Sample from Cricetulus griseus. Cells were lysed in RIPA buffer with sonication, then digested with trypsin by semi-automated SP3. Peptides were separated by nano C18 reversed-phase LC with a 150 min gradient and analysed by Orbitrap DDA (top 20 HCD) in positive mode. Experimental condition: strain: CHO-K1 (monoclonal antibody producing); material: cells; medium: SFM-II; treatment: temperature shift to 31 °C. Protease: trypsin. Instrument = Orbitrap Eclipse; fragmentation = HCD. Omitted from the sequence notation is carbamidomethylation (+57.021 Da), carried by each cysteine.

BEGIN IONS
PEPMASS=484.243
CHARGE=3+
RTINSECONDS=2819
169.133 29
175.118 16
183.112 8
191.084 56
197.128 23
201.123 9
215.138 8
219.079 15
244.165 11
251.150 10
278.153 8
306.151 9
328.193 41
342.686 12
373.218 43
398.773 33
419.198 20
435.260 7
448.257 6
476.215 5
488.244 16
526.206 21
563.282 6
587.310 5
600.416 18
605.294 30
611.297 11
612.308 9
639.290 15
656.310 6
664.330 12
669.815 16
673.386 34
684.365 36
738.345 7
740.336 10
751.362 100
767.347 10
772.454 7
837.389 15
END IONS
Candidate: IHCDLQPVDPTR
Reliability: 90%
Modified residues: only the fixed ones | Chemical formula: C61H99N19O20S | Monoisotopic mass: 1449.7034 Da | Matched intensity: 26% | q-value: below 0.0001 | From protein: Endoglin (Eng, A0A8C2MBV1) | Precursor neutral mass: 1449.707 Da | Order not shown by the fragments: I1-H2, C3-D4, P10-T11
Assigned peaks: 175.12 (y1), 373.22 (y3), 488.24 (y4), 587.31 (y5), 684.37 (y6), 342.69 (y6 2+), 251.15 (b2), 526.21 (b4), 639.29 (b5), 767.35 (b6), 611.30 (a5)
Likely interfering peptide: SMSTDGLMK (2+), giving 219.08 (b2), 278.15 (y2), 448.26 (y4), 563.28 (y5), 664.33 (y6), 751.36 (y7)